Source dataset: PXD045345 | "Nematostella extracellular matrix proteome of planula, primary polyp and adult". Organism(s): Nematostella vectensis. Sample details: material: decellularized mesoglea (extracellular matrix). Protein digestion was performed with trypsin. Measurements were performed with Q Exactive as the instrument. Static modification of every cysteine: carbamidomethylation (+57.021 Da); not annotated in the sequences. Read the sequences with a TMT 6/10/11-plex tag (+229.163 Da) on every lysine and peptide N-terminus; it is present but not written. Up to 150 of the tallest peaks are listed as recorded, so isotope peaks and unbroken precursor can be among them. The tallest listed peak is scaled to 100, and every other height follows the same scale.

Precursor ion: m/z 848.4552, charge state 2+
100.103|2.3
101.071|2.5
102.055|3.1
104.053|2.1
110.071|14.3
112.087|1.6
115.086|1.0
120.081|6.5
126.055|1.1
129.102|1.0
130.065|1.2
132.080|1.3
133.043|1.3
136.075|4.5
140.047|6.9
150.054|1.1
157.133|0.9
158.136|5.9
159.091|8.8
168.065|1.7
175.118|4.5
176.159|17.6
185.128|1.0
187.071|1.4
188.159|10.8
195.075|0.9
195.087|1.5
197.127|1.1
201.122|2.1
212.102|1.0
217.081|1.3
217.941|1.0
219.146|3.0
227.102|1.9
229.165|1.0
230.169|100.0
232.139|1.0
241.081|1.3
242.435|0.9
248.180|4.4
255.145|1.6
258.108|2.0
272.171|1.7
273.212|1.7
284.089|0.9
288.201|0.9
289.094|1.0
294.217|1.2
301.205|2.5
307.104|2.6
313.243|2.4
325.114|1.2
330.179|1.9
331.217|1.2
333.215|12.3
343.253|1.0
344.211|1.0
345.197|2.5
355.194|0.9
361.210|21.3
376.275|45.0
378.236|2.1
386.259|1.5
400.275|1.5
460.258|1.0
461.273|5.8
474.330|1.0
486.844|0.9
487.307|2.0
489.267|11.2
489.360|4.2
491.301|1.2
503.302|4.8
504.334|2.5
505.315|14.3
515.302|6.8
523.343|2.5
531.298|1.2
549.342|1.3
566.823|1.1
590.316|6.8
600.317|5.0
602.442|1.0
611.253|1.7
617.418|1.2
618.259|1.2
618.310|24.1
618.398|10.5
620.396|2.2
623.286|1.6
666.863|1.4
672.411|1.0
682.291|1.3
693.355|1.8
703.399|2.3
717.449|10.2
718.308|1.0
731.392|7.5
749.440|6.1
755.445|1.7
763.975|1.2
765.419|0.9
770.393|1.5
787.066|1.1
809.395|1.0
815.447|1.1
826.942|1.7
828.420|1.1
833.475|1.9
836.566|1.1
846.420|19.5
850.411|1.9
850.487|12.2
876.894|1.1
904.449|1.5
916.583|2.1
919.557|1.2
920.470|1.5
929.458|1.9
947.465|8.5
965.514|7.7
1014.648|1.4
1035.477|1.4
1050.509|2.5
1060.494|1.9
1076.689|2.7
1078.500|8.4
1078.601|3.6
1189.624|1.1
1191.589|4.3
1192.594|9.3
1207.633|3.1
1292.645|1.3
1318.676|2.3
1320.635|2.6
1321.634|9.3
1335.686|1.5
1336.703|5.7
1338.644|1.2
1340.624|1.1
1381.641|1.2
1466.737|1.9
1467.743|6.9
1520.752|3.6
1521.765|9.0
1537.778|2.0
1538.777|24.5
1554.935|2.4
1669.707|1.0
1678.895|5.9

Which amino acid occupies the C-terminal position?
That is lysine (K).

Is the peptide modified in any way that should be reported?
The answer is no.

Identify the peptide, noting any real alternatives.
MQEIDTMIEK 99%

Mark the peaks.
  101.071 Imm-Q
  102.055 Imm-E
  104.053 Imm-M
  230.169 tag ion
  333.215 a1+
  361.210 b1+
  376.275 y1+
  461.273 a2+
  487.307 y2-H2O+
  489.267 b2+
  505.315 y2+
  590.316 a3+
  618.310 b3+
  618.398 y3+
  703.399 a4+
  731.392 b4+
  749.440 y4+
  846.420 b5+
  850.487 y5+
  929.458 b6-H2O+
  947.465 b6+
  965.514 y6+
  1050.509 a7+
  1060.494 b7-H2O+
  1078.500 b7+
  1078.601 y7+
  1189.624 y8-H2O+
  1191.589 b8+
  1207.633 y8+
  1292.645 a9+
  1318.676 y9-NH3+
  1320.635 b9+
  1335.686 y9+

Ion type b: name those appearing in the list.
b1, b2, b3, b4, b5, b6, b7, b8 and b9.